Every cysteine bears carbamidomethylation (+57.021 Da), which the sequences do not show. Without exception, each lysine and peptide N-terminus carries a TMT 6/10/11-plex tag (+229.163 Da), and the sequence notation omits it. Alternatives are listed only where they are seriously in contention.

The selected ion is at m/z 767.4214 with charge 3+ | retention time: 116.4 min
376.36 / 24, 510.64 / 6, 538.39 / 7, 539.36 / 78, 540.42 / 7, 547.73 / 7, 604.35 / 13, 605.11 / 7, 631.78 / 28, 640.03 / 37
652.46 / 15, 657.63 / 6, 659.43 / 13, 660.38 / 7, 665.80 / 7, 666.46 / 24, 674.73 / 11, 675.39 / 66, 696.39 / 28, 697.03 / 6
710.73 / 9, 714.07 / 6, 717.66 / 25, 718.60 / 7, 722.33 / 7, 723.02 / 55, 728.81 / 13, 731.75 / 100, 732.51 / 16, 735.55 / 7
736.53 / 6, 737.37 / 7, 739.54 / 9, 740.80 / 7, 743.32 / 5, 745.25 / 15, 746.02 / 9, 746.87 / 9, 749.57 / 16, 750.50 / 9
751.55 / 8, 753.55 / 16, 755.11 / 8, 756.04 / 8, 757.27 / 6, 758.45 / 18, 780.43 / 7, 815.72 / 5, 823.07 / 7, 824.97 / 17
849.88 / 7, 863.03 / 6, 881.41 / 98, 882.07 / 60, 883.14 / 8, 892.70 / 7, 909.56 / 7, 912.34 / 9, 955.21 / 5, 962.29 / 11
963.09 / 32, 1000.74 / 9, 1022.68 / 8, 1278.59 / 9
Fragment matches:
m/z 376.36: y(1) +K
m/z 539.36: y(2) +Y
m/z 652.46: y(3) +L
m/z 780.43: y(4) +Q
m/z 909.56: y(5) +E
m/z 1022.68: y(6) +L
m/z 731.75: y(10)++
m/z 737.37: b(4)
m/z 1278.59: b(9)
m/z 640.03: b(9)++
m/z 696.39: b(10)++ +L
m/z 824.97: b(12)++ +EQ
m/z 881.41: b(13)++ +L
m/z 963.09: b(14)++ +Y
m/z 723.02: y(10)-H2O++
m/z 604.35: b(8)++ or y(8)++
m/z 540.42: y(2) isotope
First choice: ETYNTQQLALEQLYK
Chance of being right: 99%
PTMs: only the fixed ones | Chemical formula: C98[13C]8H168N22[15N]2O32 | Precursor mass error: -1.8 ppm | Cleavages seen: 8 of 14 | Organism: Homo sapiens | Measured neutral mass: 2299.242 Da | Order taken from the database: E1-N4, Q6-A9

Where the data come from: The sample derives from Homo sapiens. The proteins underwent trypsin digestion. Mass spectrometer: Orbitrap Fusion Lumos. Fragmentation method: CID. MS2 resolution: low (0.5 m/z tolerance).